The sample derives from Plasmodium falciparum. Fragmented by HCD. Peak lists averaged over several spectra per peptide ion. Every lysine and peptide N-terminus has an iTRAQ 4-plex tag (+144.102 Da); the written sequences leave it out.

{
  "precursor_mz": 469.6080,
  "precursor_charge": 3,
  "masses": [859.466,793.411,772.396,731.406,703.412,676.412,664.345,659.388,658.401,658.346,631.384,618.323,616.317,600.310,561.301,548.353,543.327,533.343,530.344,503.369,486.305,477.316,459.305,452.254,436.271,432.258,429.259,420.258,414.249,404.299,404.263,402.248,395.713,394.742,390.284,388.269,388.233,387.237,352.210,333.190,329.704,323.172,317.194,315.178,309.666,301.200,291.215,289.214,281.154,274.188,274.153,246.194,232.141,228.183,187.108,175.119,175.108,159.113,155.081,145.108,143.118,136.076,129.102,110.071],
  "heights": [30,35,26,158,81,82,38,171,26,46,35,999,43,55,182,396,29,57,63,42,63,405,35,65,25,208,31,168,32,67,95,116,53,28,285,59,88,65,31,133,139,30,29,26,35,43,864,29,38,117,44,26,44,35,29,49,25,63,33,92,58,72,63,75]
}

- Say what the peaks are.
  145.108 = tag ion, 159.113 = int(SV-CO), 187.108 = int(SV), 232.141 = b1, 274.188 = y1-NH3, 291.215 = y1, 315.178 = b2-H2O, 329.704 = y5-H2O^2, 333.190 = b2, 390.284 = y2, 404.263 = a3, 414.249 = b3-H2O, 432.258 = b3, 459.305 = y3-H2O, 477.316 = y3, 530.344 = y4-H2O, 548.353 = y4, 561.301 = b4, 600.310 = b5-H2O, 618.323 = b5, 658.401 = y5-H2O, 659.388 = y5-NH3, 676.412 = y5, 703.412 = a6, 731.406 = b6, 859.466 = b7

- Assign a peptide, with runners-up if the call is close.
  STVEGIQASVK [99%]

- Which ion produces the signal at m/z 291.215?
  m/z 291.215 = y1; the last residue (K), charge 1+.